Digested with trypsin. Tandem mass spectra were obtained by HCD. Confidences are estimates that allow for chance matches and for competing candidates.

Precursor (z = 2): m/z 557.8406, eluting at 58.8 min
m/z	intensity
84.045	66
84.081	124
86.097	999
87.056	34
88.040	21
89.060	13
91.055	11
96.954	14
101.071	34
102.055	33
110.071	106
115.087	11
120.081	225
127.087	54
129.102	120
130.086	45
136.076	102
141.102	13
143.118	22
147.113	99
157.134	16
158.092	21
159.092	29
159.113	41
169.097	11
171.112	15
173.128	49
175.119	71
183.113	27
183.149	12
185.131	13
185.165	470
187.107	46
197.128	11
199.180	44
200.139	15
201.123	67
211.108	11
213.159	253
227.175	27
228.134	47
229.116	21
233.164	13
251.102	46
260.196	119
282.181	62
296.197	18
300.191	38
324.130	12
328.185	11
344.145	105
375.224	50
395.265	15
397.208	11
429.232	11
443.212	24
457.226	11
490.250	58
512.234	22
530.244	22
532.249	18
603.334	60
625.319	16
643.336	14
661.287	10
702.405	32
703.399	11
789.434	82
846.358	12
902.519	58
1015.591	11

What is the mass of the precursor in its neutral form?
1113.667 Da, i.e. (m/z − 1.00728) × 2.

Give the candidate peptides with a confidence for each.
VLLSVLDDLK, probability 0.99

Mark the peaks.
86.097,L/I immonium
185.165,a2
213.159,b2
84.081,K-NH3 immonium
129.102,y1-H2O
260.196,y2
344.145,int LDD
147.113,y1
789.434,y7
201.123,int LS
282.181,int LSV-H2O
603.334,y5
902.519,y8
490.250,y4
375.224,y3
173.128,int LS-CO
187.107,int SV
130.086,y1-NH3
199.180,int LL-CO
159.113,int SV-CO
300.191,int LSV
702.405,y6
183.113,int LS-H2O
227.175,int LL
443.212,int VLDD
88.040,D immonium
229.116,int LD
395.265,b4-H2O
169.097,int SV-H2O
328.185,int VLD
457.226,int LDDL

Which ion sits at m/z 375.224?
The annotation at m/z 375.224 is y3, which stands for the last 3 residues (DLK), charge 1+.